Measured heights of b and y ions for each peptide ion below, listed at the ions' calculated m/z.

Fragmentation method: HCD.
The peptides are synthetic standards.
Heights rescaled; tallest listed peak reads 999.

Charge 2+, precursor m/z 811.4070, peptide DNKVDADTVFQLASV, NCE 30
118.0863|140 <y1+>
205.1183|999 <y2+>
230.0771|60 <b2+>
358.1721|150 <b3+>
430.1932|80 <b8++>
457.2405|390 <b4+>
479.7274|210 <b9++>
517.2980|90 <y5+>
553.2617|320 <b10++>
572.2675|250 <b5+>
617.2910|340 <b11++>
643.3046|220 <b6+>
664.3665|70 <y6+>
673.8329|270 <b12++>
709.3515|30 <b13++>
752.8676|30 <b14++>
758.3315|240 <b7+>
859.3792|320 <b8+>
958.4476|959 <b9+>
1105.5160|250 <b10+>
1233.5746|460 <b11+>
1346.6587|70 <b12+>
1417.6958|40 <b13+>

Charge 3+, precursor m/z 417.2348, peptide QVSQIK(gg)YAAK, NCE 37
147.1128|849 <y1+>
218.1499|819 <y2+>
228.1343|120 <b2+>
289.1870|719 <y3+>
315.1663|200 <b3+>
404.2398|30 <y6++>
452.2504|999 <y4+>
556.3090|70 <b5+>
694.3882|230 <y5+>
807.4723|80 <y6+>

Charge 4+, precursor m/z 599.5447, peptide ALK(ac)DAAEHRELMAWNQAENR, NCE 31
175.1190|150 <y1+>
185.1284|170 <b2+>
289.1619|360 <y2+>
309.1537|30 <y5++>
355.2340|130 <b3+>
418.2045|500 <y3+>
426.2263|30 <b11+++>
469.9065|20 <b12+++>
470.2609|50 <b4+>
489.2416|779 <y4+>
541.2980|40 <b5+>
582.2938|300 <b10++>
593.6263|100 <b15+++>
617.3002|410 <y5+>
638.8359|539 <b11++>
704.3561|559 <b12++>
731.3431|310 <y6+>
739.8746|999 <b13++>
741.3777|110 <b7+>
832.9143|110 <b14++>
889.9358|210 <b15++>